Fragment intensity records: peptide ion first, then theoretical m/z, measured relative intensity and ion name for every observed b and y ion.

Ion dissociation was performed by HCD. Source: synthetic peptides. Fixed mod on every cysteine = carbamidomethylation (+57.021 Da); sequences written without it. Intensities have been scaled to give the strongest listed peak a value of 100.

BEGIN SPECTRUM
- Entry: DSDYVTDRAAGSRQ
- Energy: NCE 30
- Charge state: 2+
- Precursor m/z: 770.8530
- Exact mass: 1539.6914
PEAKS
203.066;2 [b2]
318.093;12 [b3]
373.207;2 [y7++]
481.157;7 [b4]
481.244;2 [y9++]
530.778;2 [y10++]
580.225;2 [b5]
612.310;88 [y11++]
669.823;6 [y12++]
697.818;4 [b13++]
713.339;100 [y13++]
END SPECTRUM

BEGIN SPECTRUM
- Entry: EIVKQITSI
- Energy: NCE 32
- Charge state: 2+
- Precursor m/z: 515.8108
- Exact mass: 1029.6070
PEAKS
132.102;59 [y1]
219.134;100 [y2]
243.134;25 [b2]
320.182;8 [y3]
342.202;4 [b3]
356.224;9 [b6++]
470.297;6 [b4]
561.324;2 [y5]
598.356;17 [b5]
689.419;22 [y6]
711.440;15 [b6]
788.488;27 [y7]
812.488;8 [b7]
899.520;4 [b8]
END SPECTRUM

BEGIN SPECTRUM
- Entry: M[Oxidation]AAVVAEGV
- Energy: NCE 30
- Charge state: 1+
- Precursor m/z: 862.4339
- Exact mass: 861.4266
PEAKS
118.086;2 [y1]
219.080;48 [b2]
290.117;62 [b3]
304.150;6 [y3]
375.187;4 [y4]
389.185;100 [b4]
474.256;8 [y5]
488.254;32 [b5]
559.291;15 [b6]
688.333;7 [b7]
END SPECTRUM

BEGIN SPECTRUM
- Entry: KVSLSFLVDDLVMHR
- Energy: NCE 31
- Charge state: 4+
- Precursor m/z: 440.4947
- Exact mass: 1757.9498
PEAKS
175.119;16 [y1]
228.171;3 [b2]
271.647;3 [y4++]
312.178;15 [y2]
315.203;4 [b3]
328.189;10 [y5++]
385.703;10 [y6++]
428.287;9 [b4]
443.218;100 [y3]
492.750;38 [y8++]
515.319;18 [b5]
542.287;45 [y4]
544.292;4 [y14+++]
549.292;12 [y9++]
622.826;1 [y10++]
655.371;19 [y5]
662.387;32 [b6]
770.398;19 [y6]
775.471;8 [b7]
885.425;38 [y7]
984.493;6 [y8]
END SPECTRUM

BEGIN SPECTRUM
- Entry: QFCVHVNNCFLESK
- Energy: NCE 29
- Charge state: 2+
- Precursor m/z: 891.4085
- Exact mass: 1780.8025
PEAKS
147.113;28 [y1]
234.145;100 [y2]
276.134;15 [b2]
363.187;45 [y3]
436.165;29 [b3]
476.271;26 [y4]
624.296;22 [y10++]
672.292;17 [b5]
753.845;25 [y12++]
1011.456;89 [y8]
1110.525;62 [y9]
1247.584;98 [y10]
1346.652;31 [y11]
END SPECTRUM

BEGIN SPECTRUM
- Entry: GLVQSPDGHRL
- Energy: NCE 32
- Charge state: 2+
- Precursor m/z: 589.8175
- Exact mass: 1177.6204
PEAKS
132.102;1 [y1]
171.113;29 [b2]
270.181;19 [b3]
288.203;4 [y2]
347.685;7 [y6++]
391.201;8 [y7++]
398.240;3 [b4]
425.262;3 [y3]
446.220;15 [b9++]
455.230;7 [y8++]
482.283;40 [y4]
485.272;5 [b5]
504.765;15 [y9++]
524.270;2 [b10++]
561.307;2 [y10++]
597.310;5 [y5]
694.363;92 [y6]
781.395;100 [y7]
891.432;10 [b9]
909.454;68 [y8]
1008.522;17 [y9]
END SPECTRUM